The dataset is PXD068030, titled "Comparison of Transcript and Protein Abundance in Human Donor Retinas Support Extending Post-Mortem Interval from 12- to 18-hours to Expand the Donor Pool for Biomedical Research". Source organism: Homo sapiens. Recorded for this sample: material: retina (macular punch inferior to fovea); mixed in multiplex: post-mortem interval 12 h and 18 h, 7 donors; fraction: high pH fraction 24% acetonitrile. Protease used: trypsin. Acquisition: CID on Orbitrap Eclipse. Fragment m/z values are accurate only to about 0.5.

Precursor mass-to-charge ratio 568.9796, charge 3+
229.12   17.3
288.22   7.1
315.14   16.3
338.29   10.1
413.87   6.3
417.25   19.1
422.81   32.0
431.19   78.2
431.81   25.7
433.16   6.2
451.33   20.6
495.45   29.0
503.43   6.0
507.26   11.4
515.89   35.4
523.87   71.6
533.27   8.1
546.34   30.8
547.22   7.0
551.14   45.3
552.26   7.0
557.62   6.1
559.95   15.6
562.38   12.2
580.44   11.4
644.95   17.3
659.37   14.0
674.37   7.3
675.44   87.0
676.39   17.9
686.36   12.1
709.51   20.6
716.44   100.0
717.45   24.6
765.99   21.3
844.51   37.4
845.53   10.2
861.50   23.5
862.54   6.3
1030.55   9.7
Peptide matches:
1) [+304.2071]-QELWQGLEELR 0.99
Calculated mass: 1703.9167 Da | Explained intensity: 71% | Bonds covered: 9 of 10 | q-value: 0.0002 | Precursor neutral mass: 1703.917 Da | Order not shown by the fragments: Q1-E2
Assignments:
229.12   17.3 "?"
288.22   7.1 "y2"
315.14   16.3 "?"
338.29   10.1 "b3++"
413.87   6.3 "y7-H2O++"
417.25   19.1 "y3"
422.81   32.0 "y7++"
431.19   78.2 "?"
431.81   25.7 "?"
433.16   6.2 "?"
451.33   20.6 "?"
495.45   29.0 "b5++"
503.43   6.0 "?"
507.26   11.4 "y8-NH3++ or y8-H2O++"
515.89   35.4 "y8++"
523.87   71.6 "b6++"
533.27   8.1 "?"
546.34   30.8 "y4"
547.22   7.0 "y4 13C"
551.14   45.3 "?"
552.26   7.0 "?"
557.62   6.1 "?"
559.95   15.6 "?"
562.38   12.2 "b2"
580.44   11.4 "b7++"
644.95   17.3 "b8++"
659.37   14.0 "y5"
674.37   7.3 "?"
675.44   87.0 "b3"
676.39   17.9 "b3 13C"
686.36   12.1 "?"
709.51   20.6 "b9++"
716.44   100.0 "y6"
717.45   24.6 "y6 13C"
765.99   21.3 "b10++"
844.51   37.4 "y7"
845.53   10.2 "y7 13C"
861.50   23.5 "b4"
862.54   6.3 "b4 13C"
1030.55   9.7 "y8"